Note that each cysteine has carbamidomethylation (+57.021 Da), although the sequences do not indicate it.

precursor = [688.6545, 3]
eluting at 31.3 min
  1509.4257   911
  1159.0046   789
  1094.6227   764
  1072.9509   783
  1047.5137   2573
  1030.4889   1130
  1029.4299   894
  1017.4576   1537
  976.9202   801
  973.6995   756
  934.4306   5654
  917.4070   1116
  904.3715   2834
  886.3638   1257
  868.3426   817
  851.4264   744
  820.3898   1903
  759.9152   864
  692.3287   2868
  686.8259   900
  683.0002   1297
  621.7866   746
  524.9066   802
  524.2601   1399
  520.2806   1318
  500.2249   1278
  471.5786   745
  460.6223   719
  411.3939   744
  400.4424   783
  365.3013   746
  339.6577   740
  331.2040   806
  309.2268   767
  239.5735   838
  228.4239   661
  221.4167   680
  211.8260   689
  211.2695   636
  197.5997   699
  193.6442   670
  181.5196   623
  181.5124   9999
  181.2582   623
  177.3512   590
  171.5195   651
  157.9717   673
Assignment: EELMQGDTILNQGDMLEK
Confidence in the match: fairly high
Modifications: none; Chemical formula: C85H142N22O33S2; Precursor mass error: -6.5 ppm; Share of listed intensity explained: 39%; Cleavages seen: 6 of 17; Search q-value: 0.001; Stretches of unproven order: E1-T8, G13-D14, M15-K18
Peak identities:
* 520.2806 = y4
* 692.3287 = y6
* 820.3898 = y7
* 934.4306 = y8
* 1047.5137 = y9
* 524.2601 = y9++
* 904.3715 = b8
* 1017.4576 = b9
* 917.4070 = y8-NH3
* 1030.4889 = y9-NH3
* 886.3638 = b8-H2O

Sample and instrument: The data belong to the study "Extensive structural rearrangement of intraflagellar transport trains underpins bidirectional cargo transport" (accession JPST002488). The sample originates from Chlamydomonas reinhardtii. The study determines the structure of retrograde intraflagellar transport trains in Chlamydomonas cilia using cryo-electron tomography and in situ cross-linking mass spectrometry. Cilia from a temperature-sensitive dynein-2 mutant, shifted to the restrictive temperature to enrich retrograde trains, were cross-linked with DSSO during deciliation. Size-exclusion fractions of the digest were analysed by LC-MS in two independent preparations. Recorded for this sample: strain: CC-4422 (dhc1b-3, mt+); genotype: dhc1b-3 temperature-sensitive dynein-2 heavy chain mutant; material: cilia; treatment: 34 °C for 10 hours, in situ DSSO cross-linking; medium: Tris-acetate-phosphate (TAP); extract: DSSO cross-linked peptides, size exclusion chromatography fraction; fraction: SEC A3. Proteolysis was carried out with trypsin. The mass spectrometer used for acquisition was Orbitrap Eclipse.